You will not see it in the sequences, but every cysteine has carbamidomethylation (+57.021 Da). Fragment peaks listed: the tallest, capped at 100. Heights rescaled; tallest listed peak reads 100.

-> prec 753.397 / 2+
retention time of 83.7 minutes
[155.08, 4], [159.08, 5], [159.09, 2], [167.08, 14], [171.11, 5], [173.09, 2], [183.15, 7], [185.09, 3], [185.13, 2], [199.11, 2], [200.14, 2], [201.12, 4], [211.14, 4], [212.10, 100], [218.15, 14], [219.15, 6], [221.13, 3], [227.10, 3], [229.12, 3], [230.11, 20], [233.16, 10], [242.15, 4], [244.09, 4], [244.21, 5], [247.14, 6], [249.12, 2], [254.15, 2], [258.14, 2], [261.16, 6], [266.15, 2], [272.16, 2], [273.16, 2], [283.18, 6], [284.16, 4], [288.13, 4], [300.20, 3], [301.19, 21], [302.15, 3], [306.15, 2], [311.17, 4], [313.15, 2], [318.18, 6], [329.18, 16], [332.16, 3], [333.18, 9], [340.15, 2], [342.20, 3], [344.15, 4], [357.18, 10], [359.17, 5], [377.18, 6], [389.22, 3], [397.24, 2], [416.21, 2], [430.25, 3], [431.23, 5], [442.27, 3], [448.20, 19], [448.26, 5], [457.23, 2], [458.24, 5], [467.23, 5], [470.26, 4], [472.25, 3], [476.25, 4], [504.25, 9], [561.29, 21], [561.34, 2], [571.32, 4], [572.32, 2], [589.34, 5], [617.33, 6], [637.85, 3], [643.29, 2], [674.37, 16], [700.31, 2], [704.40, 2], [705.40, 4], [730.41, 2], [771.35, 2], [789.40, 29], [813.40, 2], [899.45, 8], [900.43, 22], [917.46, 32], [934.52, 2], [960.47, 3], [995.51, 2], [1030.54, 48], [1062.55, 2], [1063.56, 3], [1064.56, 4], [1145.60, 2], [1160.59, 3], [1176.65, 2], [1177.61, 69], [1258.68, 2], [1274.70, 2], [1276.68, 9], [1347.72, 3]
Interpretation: GTAVFLQDILDDAK [very strong, 99%]
Elemental formula: C67H108N16O23
Monoisotopic mass: 1504.7773 Da
Intensity explained: 78%
Cleavages seen: 11 of 13
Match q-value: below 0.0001
Protein: arginine--tRNA ligase (EHI_127020, C4LWX7)
Protein positions: 378-391
Taxon: Entamoeba histolytica
Residues whose order the peaks leave open: G1-T2, A13-K14
Ion assignments:
218.15 → y2
333.18 → y3
448.20 → y4
561.29 → y5
674.37 → y6
789.40 → y7
917.46 → y8
1030.54 → y9
1177.61 → y10
1276.68 → y11
1347.72 → y12
159.08 → b2
230.11 → b3
329.18 → b4
476.25 → b5
589.34 → b6
200.14 → y2-H2O
201.12 → y2-NH3
899.45 → y8-H2O
900.43 → y8-NH3
1160.59 → y10-NH3
212.10 → b3-H2O
311.17 → b4-H2O
458.24 → b5-H2O
571.32 → b6-H2O
301.19 → a4
448.26 → a5
561.34 → a6
155.08 → internal-TA-H2O
171.11 → internal-AV
173.09 → internal-TA
219.15 → internal-VF-CO
229.12 → internal-DI
233.16 → internal-FL-CO
242.15 → internal-LQ
244.09 → internal-QD
247.14 → internal-VF
254.15 → internal-TAV-H2O
261.16 → internal-FL
272.16 → internal-TAV
318.18 → internal-AVF
342.20 → internal-DIL
344.15 → internal-LDD
357.18 → internal-LQD
389.22 → internal-FLQ
457.23 → internal-DILD
470.26 → internal-LQDI
504.25 → internal-FLQD

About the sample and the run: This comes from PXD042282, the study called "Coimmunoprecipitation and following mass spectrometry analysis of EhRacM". Organism: Entamoeba histolytica HM-1:IMSS. The sample: strain: HM-1:IMSS; material: trophozoites; genotype: HA-EhRacM overexpression; treatment: DSP crosslinking; medium: BIS medium; extract: anti-HA co-immunoprecipitation eluate. The proteins were cleaved with trypsin. For these measurements the instrument was Orbitrap Fusion Lumos.